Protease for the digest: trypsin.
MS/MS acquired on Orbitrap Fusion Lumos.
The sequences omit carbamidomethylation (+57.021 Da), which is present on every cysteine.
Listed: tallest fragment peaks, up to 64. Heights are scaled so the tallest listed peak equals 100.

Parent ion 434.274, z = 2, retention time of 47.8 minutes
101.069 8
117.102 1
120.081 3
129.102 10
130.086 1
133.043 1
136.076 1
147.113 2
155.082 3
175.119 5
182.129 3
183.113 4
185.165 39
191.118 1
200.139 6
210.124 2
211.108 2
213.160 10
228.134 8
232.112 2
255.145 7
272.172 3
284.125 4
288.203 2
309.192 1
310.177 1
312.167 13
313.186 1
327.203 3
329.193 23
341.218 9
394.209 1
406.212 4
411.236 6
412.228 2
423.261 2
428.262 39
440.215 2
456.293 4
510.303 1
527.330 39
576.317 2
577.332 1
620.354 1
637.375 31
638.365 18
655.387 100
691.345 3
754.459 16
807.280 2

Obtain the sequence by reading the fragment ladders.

For precursor m/z 434.274 and charge 2+: neutral mass 866.533 Da.

Stepping through the y ions from the C-terminus, beginning from water plus a proton (19.018):
y1 175.119: +156.101 = R
y2 272.172: +97.053 = P
y3 329.193: +57.021 = G
y4 428.262: +99.069 = V
y5 527.330: +99.068 = V
y6 655.387: +128.057 = Q
y7 754.459: +99.072 = V
The whole peptide (MH+) lies 113.08 above the last y ion, matching L/I

b series, read from the N-terminus, beginning at a proton (1.007):
b2 213.160: +212.153 = a gap consistent with L/I + V
b3 341.218: +128.058 = Q

We match the spectrum to LVQVVGPR, calculated mass 866.534 Da. Caveat: nothing in these steps tells L from I.

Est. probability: 99%
Ions assigned:
mz,ion
655.387,y6
428.262,y4
185.165,a2
527.330,y5
329.193,y3
638.365,y6-17
754.459,y7
312.167,y3-17
213.160,b2
341.218,b3
228.134,internal-VQ
255.145,y2-17
411.236,y4-17
200.139,internal-VQ-28
175.119,y1
272.172,y2
327.203,internal-VQV
155.082,internal-GP
423.261,b4-17
510.303,y5-17